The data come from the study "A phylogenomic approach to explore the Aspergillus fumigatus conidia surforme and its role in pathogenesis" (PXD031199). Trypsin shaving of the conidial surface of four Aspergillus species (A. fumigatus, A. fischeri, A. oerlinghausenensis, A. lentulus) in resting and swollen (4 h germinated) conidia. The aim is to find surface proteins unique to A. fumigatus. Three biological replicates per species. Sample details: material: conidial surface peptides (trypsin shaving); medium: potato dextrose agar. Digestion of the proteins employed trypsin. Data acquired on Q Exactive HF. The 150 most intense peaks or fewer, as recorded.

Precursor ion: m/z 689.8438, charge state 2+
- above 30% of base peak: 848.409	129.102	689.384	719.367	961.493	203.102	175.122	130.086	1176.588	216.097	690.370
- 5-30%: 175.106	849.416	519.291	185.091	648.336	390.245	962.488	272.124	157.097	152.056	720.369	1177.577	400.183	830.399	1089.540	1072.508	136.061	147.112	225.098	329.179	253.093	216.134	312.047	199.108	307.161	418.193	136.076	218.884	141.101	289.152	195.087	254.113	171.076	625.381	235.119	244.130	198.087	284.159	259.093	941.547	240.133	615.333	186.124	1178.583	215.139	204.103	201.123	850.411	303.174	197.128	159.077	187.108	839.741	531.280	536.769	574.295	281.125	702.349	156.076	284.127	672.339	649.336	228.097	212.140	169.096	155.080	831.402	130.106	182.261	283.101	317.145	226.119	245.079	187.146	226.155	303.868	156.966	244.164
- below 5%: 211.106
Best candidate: TTSQLEAEESKR, probability 99%
Mods: none | Elemental formula: C55H95N17O24 | Bond coverage: 9 of 11 | Stretches of unproven order: S10-K11
Peak identities: a2 (175.106), y1 (175.122), b2-H2O (185.091), int(SQ-H2O) (198.087), b2 (203.102), int(SQ) (216.097), int(SK) (216.134), int(EE) (259.093), b3-H2O (272.124), int(TSQ) (317.145), int(SQL) (329.179), y3 (390.245), b4-H2O (400.183), b4 (418.193), y4 (519.291), b5 (531.280), y9-NH3++ (536.769), y5 (648.336), y5 isotope (649.336), y6-NH3 (702.349), y6 (719.367), y6 isotope (720.369), y7-H2O (830.399), y7-H2O isotope (831.402), y7 (848.409), y7 isotope (849.416), y7 2nd isotope (850.411), y8 (961.493), y8 isotope (962.488), y9-NH3 (1072.508), y9 (1089.540), y10 (1176.588)